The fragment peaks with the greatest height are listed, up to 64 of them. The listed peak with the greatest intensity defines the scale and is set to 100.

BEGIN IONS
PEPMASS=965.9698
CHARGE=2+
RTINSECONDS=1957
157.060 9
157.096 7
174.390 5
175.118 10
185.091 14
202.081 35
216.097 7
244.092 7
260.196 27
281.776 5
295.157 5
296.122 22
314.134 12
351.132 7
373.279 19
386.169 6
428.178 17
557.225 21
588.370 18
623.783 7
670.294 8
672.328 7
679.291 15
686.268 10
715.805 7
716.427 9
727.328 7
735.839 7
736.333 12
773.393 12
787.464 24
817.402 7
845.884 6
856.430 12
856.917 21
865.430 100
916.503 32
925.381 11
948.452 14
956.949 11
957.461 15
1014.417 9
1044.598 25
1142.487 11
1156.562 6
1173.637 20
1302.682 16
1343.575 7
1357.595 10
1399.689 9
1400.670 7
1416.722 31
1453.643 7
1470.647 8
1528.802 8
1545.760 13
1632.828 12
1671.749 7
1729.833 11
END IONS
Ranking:
1. SNPSENEEKEAQSQLIK | 99%
Mods: none | Molecular formula: C79H131N23O33 | Mass error: -1.5 ppm | Explained intensity: 71% | Backbone bonds with an ion: 14 of 16 | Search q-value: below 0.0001 | Source protein: DnaJ homolog subfamily C member 3 (DNAJC3, Q13217) | Position in protein: 134-150 | Organism: Homo sapiens
Matched peaks: 157.096 [int. PS-CO] | 185.091 [int. PS] | 202.081 [b2] | 216.097 [int. QS] | 244.092 [int. EN] | 260.196 [y2] | 296.122 [int. PSE-H2O] | 314.134 [int. PSE] | 373.279 [y3] | 386.169 [b4] | 428.178 [int. NPSE] | 588.370 [y5] | 715.805 [b13++] | 716.427 [y6] | 773.393 [y13++] | 787.464 [y7] | 856.430 [y15-H2O++] | 856.917 [y15-NH3++] | 865.430 [y15++] | 916.503 [y8] | 956.949 [precursor-H2O++] | 957.461 [precursor-NH3++] | 1044.598 [y9] | 1173.637 [y10] | 1302.682 [y11] | 1343.575 [b12] | 1399.689 [y12-NH3] | 1416.722 [y12] | 1545.760 [y13] | 1632.828 [y14] | 1671.749 [b15] | 1729.833 [y15]

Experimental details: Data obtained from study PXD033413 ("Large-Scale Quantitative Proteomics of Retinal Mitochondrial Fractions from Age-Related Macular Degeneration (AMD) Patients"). organism=Homo sapiens. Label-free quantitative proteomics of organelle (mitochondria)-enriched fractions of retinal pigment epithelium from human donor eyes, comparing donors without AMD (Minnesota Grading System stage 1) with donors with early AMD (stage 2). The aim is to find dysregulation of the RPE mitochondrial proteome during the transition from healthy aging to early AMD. Sample details: material: retinal pigment epithelium, organelle-enriched fraction; clinical group: early AMD (Minnesota Grading System stage 2). The sample was digested using trypsin. The experiment used Orbitrap Fusion Lumos as its mass spectrometer.